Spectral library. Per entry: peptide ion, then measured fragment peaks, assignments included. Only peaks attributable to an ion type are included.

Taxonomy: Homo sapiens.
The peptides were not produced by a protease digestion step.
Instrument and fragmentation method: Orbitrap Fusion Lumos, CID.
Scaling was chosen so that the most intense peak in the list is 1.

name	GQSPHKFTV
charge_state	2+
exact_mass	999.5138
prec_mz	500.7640
m/z | Relative | Ion
---: | ---: | ---:
815.444 | 0.43 | y7+
782.393 | 0.15 | b7+
728.411 | 1.00 | y6+
635.328 | 0.17 | b6+
514.278 | 0.12 | internal HKFT
442.225 | 0.93 | b8++
433.220 | 0.91 | b8-H2O++
408.225 | 0.63 | y7++
399.221 | 0.24 | y7-H2O++
273.120 | 0.14 | b3+
256.094 | 0.12 | b3-NH3+
255.109 | 0.37 | b3-H2O+
219.134 | 0.14 | y2+
186.088 | 0.20 | b2+
169.061 | 0.13 | b2-NH3+
Posterior probability: 0.99

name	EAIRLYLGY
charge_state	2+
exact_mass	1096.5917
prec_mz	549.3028
m/z | Relative | Ion
---: | ---: | ---:
916.525 | 0.26 | b8+
898.518 | 0.53 | b8-H2O+
859.506 | 0.69 | b7+
841.496 | 1.00 | b7-H2O+
784.438 | 0.13 | y6+
746.423 | 0.31 | b6+
728.411 | 0.71 | b6-H2O+
515.252 | 0.19 | y4+
352.187 | 0.52 | y3+
239.104 | 0.69 | y2+
182.081 | 0.30 | y1+
Posterior probability: 0.99